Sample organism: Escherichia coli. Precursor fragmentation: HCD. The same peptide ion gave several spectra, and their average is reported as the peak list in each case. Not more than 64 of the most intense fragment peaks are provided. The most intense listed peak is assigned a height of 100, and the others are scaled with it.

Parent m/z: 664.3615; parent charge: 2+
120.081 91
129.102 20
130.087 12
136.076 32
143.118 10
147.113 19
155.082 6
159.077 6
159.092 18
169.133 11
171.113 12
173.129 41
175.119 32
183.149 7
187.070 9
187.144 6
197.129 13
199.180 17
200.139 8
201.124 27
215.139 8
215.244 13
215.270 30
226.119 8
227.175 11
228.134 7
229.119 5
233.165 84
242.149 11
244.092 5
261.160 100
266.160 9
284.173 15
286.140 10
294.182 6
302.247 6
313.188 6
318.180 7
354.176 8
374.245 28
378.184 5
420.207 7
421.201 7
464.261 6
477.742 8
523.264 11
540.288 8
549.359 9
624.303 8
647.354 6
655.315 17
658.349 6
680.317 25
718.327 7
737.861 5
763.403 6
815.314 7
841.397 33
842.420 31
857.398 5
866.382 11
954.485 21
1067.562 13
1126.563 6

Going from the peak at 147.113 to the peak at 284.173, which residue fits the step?
The observed gap, 137.060, agrees with the residue mass of histidine (H), 137.059.

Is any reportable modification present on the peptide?
No, none.

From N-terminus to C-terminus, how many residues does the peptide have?
10 residues long.

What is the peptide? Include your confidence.
LFLLWDQQHK
Probability: 99%
Alternatives: none found

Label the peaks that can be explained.
m/z 120.081: Imm-F
m/z 129.102: y1-H2O
m/z 130.087: y1-NH3
m/z 147.113: y1
m/z 159.092: Imm-W
m/z 199.180: internal LL-CO
m/z 227.175: internal LL
m/z 233.165: a2
m/z 244.092: internal DQ
m/z 261.160: b2
m/z 266.160: y2-H2O
m/z 284.173: y2
m/z 374.245: b3
m/z 421.201: y6++
m/z 477.742: y7++
m/z 523.264: y4-NH3
m/z 540.288: y4
m/z 655.315: y5
m/z 841.397: y6
m/z 954.485: y7
m/z 1067.562: y8